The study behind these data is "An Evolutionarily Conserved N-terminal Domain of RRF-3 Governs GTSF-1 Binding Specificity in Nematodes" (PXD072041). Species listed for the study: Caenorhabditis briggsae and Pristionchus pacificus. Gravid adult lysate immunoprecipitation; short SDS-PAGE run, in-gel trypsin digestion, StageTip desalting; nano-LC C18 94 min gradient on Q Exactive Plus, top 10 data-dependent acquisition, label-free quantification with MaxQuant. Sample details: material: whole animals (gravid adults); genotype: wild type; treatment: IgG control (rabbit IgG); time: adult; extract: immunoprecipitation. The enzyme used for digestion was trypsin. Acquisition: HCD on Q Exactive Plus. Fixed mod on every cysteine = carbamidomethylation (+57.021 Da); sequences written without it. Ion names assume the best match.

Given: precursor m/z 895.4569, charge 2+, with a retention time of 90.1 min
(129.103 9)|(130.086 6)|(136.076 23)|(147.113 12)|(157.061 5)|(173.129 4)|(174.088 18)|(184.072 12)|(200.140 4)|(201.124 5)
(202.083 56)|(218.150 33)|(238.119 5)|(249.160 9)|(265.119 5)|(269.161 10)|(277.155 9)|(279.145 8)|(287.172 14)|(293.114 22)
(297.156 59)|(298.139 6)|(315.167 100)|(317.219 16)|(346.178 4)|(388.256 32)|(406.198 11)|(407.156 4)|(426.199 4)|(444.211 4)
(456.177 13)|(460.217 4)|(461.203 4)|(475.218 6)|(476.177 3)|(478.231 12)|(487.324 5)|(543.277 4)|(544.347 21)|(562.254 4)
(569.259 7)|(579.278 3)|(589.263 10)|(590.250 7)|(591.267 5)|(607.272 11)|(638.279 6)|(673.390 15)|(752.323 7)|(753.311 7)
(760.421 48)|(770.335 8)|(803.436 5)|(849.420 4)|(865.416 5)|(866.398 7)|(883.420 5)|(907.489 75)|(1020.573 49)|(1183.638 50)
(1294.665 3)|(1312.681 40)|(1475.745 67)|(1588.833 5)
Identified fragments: y1 = 147.113 | y2 = 218.150 | y3 = 317.219 | y4 = 388.256 | y5 = 487.324 | y6 = 544.347 | y7 = 673.390 | y8 = 760.421 | y9 = 907.489 | y10 = 1020.573 | y11 = 1183.638 | y12 = 1312.681 | y13 = 1475.745 | y14 = 1588.833 | b2 = 202.083 | b3 = 315.167 | b4 = 478.231 | b5 = 607.272 | b6 = 770.335 | b7 = 883.420 | y1-H2O = 129.103 | y1-NH3 = 130.086 | y2-H2O = 200.140 | y2-NH3 = 201.124 | y12-H2O = 1294.665 | b2-H2O = 184.072 | b3-H2O = 297.156 | b3-NH3 = 298.139 | b4-H2O = 460.217 | b4-NH3 = 461.203 | b5-H2O = 589.263 | b5-NH3 = 590.250 | b6-H2O = 752.323 | b6-NH3 = 753.311 | b7-H2O = 865.416 | b7-NH3 = 866.398 | a2 = 174.088 | a3 = 287.172 | a5 = 579.278 | internal IY-CO = 249.160 | internal YE-CO = 265.119 | internal IY = 277.155 | internal YE = 293.114 | internal IYE = 406.198 | internal YEY = 456.177 | internal IYEY = 569.259 | immonium Y = 136.076
ID: NSIYEYLFSEGVAVAK
How sure: confident
Precursor mass error: +3.3 ppm
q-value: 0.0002
Observed mass: 1788.899 Da